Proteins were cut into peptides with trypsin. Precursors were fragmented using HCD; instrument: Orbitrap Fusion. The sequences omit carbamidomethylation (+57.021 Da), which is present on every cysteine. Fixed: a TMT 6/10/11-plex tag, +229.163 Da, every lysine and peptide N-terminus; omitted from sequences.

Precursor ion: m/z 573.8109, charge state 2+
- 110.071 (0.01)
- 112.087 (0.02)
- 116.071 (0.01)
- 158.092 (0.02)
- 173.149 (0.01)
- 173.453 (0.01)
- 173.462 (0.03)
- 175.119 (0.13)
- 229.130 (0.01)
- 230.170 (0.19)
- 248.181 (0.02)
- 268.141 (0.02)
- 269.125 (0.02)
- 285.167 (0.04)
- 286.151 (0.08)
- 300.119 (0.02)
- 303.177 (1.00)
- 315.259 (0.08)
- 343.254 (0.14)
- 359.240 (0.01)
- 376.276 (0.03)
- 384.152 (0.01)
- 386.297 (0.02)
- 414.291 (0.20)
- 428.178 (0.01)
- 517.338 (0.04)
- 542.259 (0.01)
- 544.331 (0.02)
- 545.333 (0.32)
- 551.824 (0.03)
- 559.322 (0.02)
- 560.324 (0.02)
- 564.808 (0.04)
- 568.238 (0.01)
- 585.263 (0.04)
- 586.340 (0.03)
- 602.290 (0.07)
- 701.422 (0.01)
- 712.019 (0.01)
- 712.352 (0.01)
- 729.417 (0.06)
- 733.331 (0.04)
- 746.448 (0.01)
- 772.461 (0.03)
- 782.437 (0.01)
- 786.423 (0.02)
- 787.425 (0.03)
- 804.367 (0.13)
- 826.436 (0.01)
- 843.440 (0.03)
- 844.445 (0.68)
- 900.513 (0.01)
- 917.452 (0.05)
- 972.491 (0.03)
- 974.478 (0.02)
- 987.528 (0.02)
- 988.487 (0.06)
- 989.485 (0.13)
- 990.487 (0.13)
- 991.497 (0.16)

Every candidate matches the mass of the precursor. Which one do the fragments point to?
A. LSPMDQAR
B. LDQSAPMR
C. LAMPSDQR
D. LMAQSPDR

C, sequence LAMPSDQR.

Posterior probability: 99%
Ion assignments:
mz,ion
303.177,y2
844.445,b6
545.333,b3
414.291,b2
230.170,intact tag
343.254,b1
804.367,y7
175.119,y1
315.259,a1
286.151,y2-NH3
602.290,y5
729.417,b5
585.263,y5-NH3
285.167,y2-H2O
564.808,p-H2O^2
733.331,y6
517.338,a3
300.119,PSD internal
386.297,a2
158.092,y1-NH3
112.087,immonium R-NH3
826.436,b6-H2O
428.178,PSDQ internal
701.422,a5
Probably co-isolated: LQDAEIAR/2 at m/z 572.83, with y3 359.240, y5 559.322, b3 586.340, b5 786.423